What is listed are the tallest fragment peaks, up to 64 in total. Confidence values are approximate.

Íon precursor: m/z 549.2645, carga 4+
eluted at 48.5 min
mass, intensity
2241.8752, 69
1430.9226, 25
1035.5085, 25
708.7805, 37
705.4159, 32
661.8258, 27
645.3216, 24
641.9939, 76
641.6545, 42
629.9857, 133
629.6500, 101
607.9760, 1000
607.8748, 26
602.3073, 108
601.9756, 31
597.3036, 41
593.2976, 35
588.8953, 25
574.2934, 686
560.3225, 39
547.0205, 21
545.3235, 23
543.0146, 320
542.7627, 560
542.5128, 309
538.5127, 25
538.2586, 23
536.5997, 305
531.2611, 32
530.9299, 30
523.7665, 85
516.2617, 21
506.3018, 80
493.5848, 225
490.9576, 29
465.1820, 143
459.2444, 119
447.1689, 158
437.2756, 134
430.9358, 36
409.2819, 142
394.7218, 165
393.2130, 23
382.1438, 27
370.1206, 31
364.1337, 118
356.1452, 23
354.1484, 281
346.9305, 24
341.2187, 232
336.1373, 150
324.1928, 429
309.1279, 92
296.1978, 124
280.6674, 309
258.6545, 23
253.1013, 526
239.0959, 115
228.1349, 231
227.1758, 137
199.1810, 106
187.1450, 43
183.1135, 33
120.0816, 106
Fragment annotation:
| m/z | ion |
|---|---|
| 560.3225 | y4 |
| 280.6674 | y4++ |
| 394.7218 | y6++ |
| 459.2444 | y7++ |
| 523.7665 | y8++ |
| 597.3036 | y9++ |
| 661.8258 | y10++ |
| 493.5848 | y11+++ |
| 536.5997 | y12+++ |
| 574.2934 | y13+++ |
| 607.9760 | y14+++ |
| 641.6545 | y15+++ |
| 120.0816 | imm(F) |
| 641.9939 | y15+++ M+1 |
Match: [Carbamyl]-MPTTIEREFEELDTQRR
Estimated confidence: probable, 90%
Monoisotopic mass: 2193.0484 Da
Precursor error: -8.9 ppm
Species: Homo sapiens
Precursor neutral mass: 2193.029 Da

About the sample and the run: The sample was obtained from Homo sapiens. The digesting enzyme was trypsin. Fragmentation was carried out by HCD.